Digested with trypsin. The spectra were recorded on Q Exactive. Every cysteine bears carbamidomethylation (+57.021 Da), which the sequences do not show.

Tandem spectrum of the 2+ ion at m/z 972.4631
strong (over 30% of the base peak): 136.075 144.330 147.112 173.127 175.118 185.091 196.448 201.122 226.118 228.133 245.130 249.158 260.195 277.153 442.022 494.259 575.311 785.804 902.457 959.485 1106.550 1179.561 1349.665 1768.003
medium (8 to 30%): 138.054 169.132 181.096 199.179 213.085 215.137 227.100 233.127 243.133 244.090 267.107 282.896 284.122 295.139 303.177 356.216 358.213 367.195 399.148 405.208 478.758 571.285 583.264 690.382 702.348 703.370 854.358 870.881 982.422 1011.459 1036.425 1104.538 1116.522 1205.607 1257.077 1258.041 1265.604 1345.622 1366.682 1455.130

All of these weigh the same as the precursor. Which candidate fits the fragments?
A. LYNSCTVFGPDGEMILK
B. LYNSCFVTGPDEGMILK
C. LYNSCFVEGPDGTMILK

A

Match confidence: 0.99
Assigned peaks: 136.075 immonium Y, 147.112 y1+, 249.158 a2+, 260.195 y2+, 277.153 b2+, 358.213 int(MIL), 399.148 int(PDGE), 405.208 int(TVFG), 690.382 y6+, 902.457 y8+, 959.485 y9+, 1106.550 y10+, 1205.607 y11+